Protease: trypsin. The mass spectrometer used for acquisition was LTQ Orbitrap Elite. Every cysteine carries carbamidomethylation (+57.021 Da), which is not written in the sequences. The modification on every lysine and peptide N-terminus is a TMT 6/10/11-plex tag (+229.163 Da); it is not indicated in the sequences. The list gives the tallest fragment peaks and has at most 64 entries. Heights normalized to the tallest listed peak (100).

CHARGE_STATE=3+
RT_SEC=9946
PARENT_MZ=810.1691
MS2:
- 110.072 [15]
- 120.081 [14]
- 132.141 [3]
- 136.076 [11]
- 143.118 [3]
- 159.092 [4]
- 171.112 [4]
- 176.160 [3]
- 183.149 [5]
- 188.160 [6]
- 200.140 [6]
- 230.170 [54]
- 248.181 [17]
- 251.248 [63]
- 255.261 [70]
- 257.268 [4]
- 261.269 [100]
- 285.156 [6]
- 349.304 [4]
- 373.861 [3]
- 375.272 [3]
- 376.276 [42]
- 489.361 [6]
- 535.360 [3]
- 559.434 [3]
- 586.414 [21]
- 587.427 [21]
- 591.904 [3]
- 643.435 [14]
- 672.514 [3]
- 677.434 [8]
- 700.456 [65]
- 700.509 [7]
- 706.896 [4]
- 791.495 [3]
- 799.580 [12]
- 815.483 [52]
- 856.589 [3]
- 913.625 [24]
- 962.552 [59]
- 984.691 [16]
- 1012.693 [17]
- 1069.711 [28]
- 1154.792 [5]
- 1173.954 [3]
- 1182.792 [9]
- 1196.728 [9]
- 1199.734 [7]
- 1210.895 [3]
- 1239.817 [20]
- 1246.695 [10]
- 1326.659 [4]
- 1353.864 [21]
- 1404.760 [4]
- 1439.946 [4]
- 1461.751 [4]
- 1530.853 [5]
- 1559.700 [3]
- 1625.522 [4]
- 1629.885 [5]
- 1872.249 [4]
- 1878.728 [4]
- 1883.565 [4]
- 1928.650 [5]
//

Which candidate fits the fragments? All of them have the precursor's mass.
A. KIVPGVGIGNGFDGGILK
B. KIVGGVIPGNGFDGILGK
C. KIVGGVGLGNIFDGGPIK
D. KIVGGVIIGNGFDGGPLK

Option: C; peptide: KIVGGVGLGNIFDGGPIK. Compare the matched b and y ions: 6 for A, 8 for B, 20 for C and 14 for D.

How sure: 0.99
Peak annotations: 700.456 is y5, 962.552 is y7, 230.170 is tag ion, 815.483 is y6, 376.276 is y1, 1069.711 is b7, 913.625 is b5, 586.414 is y3, 1353.864 is b10, 587.427 is b1, 1239.817 is b9, 1012.693 is b6, 984.691 is a6, 643.435 is y4, 120.081 is imm(F), 799.580 is b3, 1246.695 is y10, 1182.792 is b8, 677.434 is b10++, 700.509 is b2, 285.156 is internal LGN, 489.361 is y2, 171.112 is internal GL, 535.360 is b7++, 143.118 is internal GL-CO, 672.514 is a2, 591.904 is b8++, 559.434 is a1